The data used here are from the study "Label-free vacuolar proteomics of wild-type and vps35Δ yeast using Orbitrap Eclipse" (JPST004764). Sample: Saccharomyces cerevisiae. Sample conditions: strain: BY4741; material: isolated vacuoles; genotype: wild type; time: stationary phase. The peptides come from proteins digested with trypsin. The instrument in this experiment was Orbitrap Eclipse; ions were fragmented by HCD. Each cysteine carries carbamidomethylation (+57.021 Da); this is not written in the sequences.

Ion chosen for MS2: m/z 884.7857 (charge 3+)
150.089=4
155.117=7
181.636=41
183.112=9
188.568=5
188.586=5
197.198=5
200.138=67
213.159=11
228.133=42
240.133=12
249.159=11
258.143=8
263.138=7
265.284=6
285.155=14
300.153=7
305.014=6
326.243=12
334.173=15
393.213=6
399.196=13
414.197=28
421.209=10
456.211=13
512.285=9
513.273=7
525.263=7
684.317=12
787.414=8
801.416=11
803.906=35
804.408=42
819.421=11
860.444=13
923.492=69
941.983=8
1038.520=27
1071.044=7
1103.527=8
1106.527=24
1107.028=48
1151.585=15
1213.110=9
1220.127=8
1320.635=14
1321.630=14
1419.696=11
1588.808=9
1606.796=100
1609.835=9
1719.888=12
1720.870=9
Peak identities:
399.196  y3 +HDK
512.285  y4 +L
923.492  y8
1038.520  y9 +D
1606.796  y14
803.906  y14²⁺
1719.888  y15 +I
860.444  y15²⁺
941.983  y16²⁺ +Y
1213.110  y22²⁺
228.133  b2 +NL
285.155  b3 +G
414.197  b4 +E
1588.808  y14-H2O
200.138  a2
240.133  int(VGT-H2O)
258.143  int(VGT)
263.138  int(VY)
300.153  int(LGE)
421.209  int(GTVY)
456.211  int(PTEQ)
684.317  int(PTEQID)
804.408  y14²⁺ isotope
Top hit: NLGEVGTVYIPTEQIDPNSILHDK
ID confidence: secure, 99%
Modifications: none | Calculated mass: 2651.3443 Da | Precursor error: -3.4 ppm | Backbone bonds with an ion: 10 of 23 | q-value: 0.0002 | Protein match: Ubiquitin carboxyl-terminal hydrolase 1 (UBP1, P25037) | Species: Saccharomyces cerevisiae | Observed mass: 2651.335 Da | Specificity: one end was not made by the enzyme